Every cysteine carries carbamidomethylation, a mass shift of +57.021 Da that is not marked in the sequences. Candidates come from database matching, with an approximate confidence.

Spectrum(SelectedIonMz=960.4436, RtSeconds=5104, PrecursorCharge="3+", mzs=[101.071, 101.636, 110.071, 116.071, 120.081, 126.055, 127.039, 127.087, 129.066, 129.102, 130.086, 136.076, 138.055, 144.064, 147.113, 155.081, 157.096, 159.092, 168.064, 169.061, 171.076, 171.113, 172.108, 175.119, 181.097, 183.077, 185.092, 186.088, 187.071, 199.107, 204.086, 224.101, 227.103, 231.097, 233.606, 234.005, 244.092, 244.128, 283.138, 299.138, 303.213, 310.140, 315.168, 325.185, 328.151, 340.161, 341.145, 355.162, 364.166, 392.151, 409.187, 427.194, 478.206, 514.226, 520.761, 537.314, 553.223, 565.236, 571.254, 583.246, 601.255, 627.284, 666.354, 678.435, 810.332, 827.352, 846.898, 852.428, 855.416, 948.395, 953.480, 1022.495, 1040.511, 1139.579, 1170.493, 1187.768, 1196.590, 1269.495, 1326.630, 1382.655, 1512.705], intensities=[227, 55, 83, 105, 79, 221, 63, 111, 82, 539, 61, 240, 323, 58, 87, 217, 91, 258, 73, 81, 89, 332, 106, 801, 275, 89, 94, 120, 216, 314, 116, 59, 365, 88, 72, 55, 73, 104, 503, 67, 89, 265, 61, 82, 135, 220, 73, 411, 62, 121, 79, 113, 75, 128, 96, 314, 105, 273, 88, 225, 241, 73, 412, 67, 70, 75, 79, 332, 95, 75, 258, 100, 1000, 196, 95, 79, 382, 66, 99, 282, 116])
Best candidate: PGQGSSSPEQAGSPTEGEGVSTWESFKR [very high]
Error: +2.9 ppm | Protein match: A-kinase anchor protein 12 (AKAP12, Q02952) | Precursor neutral mass: 2878.309 Da | Order not fixed by the main ion series: P1-G2, P8-E9, Q10-S13, P14-E16, G17-E18, S25-F26
Fragment annotation:
ion	m/z
y8	1040.511
y1	175.119
internal-GV-CO	129.102
b3	283.138
y5	666.354
internal-PEQ	355.162
y10	1196.590
internal-PE	227.103
internal-PT-CO	171.113
y6	852.428
y4	537.314
internal-PT	199.107
y12	1382.655
internal-PT-H2O	181.097
internal-PTE-H2O	310.140
imm(W)	159.092
y7	953.480
b7	601.255
imm(Q)	101.071
b7-H2O	583.246
b4	340.161
b2	155.081
internal-EG	187.071
y9	1139.579
internal-PTE	328.151
b6	514.226
internal-GQ	186.088
b5	427.194
a2	127.087
internal-GVS	244.128
y8-H2O	1022.495
y8++	520.761
b13	1170.493
y15++	855.416
internal-SP	185.092
internal-GV	157.096
y2	303.213
internal-TE	231.097
internal-AG	129.066
internal-EG-H2O	169.061
b5-H2O	409.187
imm(F)	120.081
y15-NH3++	846.898
b9	827.352
internal-GEG	244.092
b9-NH3	810.332

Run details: The biological source of the sample is Homo sapiens. The experiment used HCD for fragmentation.